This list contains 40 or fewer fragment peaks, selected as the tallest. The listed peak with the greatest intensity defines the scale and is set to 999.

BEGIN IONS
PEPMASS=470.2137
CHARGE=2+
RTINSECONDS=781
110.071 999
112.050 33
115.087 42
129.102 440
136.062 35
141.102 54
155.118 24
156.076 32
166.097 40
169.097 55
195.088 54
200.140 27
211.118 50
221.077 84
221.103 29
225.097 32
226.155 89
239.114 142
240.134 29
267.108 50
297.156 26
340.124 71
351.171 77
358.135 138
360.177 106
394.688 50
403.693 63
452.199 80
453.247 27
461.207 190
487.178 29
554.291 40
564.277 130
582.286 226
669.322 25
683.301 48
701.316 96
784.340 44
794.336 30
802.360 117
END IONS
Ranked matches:
* HTTLEHSD [99%]
Mods: none; Chemical formula: C38H58N12O16; Mass error: +3.7 ppm; Explained intensity: 72%; Bond coverage: 6 of 7; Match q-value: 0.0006
Fragment assignments:
  221.077 y2
  358.135 y3
  487.178 y4
  701.316 y6
  802.360 y7
  239.114 b2
  453.247 b4
  582.286 b5
  360.177 b6++
  403.693 b7++
  340.124 y3-H2O
  683.301 y6-H2O
  784.340 y7-H2O
  221.103 b2-H2O
  564.277 b5-H2O
  351.171 b6-H2O++
  394.688 b7-H2O++
  211.118 a2
  554.291 a5
  461.207 precursor-H2O++
  225.097 int. HS
  267.108 int. EH
  110.071 imm H

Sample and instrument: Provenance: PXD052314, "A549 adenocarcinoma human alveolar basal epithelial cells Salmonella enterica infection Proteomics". The study covers Escherichia coli and Homo sapiens. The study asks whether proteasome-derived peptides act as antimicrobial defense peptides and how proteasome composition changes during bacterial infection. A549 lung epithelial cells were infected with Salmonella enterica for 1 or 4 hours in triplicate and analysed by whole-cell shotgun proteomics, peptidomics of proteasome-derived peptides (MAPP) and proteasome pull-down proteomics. Conditions of this sample: strain: A549; material: cells. Data were acquired on peptides that had not been treated with a protease. The instrument in this experiment was Orbitrap Exploris 480; ions were fragmented by HCD.